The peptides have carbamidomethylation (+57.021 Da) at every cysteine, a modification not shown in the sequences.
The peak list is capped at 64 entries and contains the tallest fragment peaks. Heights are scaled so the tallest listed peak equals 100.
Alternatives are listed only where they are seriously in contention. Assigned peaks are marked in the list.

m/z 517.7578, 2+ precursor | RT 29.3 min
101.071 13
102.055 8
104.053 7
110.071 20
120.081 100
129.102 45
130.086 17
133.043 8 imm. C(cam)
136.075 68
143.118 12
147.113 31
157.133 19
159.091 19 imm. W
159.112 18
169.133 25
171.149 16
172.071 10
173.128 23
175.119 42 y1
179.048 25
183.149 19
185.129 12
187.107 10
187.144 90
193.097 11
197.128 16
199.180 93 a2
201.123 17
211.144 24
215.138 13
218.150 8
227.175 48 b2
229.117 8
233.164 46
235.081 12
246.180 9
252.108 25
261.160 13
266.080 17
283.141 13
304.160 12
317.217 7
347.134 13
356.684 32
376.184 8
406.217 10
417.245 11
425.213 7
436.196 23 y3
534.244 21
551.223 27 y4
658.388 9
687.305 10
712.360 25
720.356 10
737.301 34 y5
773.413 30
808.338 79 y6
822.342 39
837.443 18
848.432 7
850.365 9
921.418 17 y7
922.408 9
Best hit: LLAWDTCR - almost certain, 99%
Calculated mass: 1033.5015 Da

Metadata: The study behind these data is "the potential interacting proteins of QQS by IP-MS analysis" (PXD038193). Sample: Arabidopsis thaliana. Protein cleavage by trypsin. Data were collected with HCD fragmentation on LTQ.